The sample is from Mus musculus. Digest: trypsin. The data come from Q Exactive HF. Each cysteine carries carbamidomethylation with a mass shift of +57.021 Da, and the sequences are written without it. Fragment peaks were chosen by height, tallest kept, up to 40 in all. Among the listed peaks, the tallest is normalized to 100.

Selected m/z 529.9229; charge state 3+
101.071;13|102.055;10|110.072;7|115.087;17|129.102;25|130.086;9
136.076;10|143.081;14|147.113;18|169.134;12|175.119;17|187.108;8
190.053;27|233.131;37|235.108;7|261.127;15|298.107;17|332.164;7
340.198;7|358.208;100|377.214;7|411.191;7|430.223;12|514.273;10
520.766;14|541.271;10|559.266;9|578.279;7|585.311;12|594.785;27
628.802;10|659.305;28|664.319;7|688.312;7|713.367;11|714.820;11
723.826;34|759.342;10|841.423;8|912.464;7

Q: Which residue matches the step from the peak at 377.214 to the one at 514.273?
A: It works out to 137.059, which fits histidine (H) (residue mass 137.059).

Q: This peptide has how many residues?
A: It has 15 residues.

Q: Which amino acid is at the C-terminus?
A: It is arginine (R).

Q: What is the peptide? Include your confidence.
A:
- M[Oxidation]LATDGAAQQAHTTR: secure

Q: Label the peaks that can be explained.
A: 233.131: a(2); 175.119: y(1); 261.127: b(2); 520.766: y(10)^2; 101.071: immonium Q; 585.311: y(5); 713.367: y(6); 628.802: y(12)^2; 514.273: y(4); 841.423: y(7); 578.279: y(11)^2; 664.319: y(13)^2; 332.164: b(3); 377.214: y(3); 912.464: y(8); 110.072: immonium H

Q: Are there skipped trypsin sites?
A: It has none.

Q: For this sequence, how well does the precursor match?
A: With a calculated m/z of 529.9230, the error comes to -0.1 ppm.